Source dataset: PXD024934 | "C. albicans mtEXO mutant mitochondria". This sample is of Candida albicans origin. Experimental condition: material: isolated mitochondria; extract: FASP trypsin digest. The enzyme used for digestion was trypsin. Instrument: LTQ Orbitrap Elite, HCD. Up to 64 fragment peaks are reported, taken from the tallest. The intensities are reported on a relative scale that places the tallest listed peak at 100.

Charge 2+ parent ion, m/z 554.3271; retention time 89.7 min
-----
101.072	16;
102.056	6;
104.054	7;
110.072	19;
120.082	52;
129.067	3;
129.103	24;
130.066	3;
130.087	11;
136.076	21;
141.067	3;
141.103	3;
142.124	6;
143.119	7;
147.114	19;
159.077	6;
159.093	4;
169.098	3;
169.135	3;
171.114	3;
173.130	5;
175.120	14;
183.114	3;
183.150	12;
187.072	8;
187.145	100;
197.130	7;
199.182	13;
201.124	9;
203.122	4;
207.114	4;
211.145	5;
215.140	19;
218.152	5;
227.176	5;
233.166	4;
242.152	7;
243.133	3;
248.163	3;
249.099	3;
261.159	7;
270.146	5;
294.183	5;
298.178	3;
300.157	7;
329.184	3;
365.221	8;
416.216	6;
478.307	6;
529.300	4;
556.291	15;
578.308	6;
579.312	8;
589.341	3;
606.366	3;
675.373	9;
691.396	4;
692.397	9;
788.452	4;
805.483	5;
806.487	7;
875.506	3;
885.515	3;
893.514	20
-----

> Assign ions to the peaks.
147.114: y1 +K; 218.152: y2 +A; 365.221: y3 +F; 478.307: y4 +L; 606.366: y5 +Q; 806.487: y7 +SI; 893.514: y8 +S; 215.140: b2 +TI; 129.103: y1-H2O; 130.087: y1-NH3; 201.124: y2-NH3; 589.341: y5-NH3; 875.506: y8-H2O; 197.130: b2-H2O; 187.145: a2; 242.152: int IQ; 329.184: int SIQ; 416.216: int SSIQ; 101.072: immonium Q; 120.082: immonium F

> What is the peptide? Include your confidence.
{"TISSIQLFAK": "99%"}

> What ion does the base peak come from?
What appears at m/z 187.145 is a2, namely the first 2 residues (TI), charge 1+, minus CO.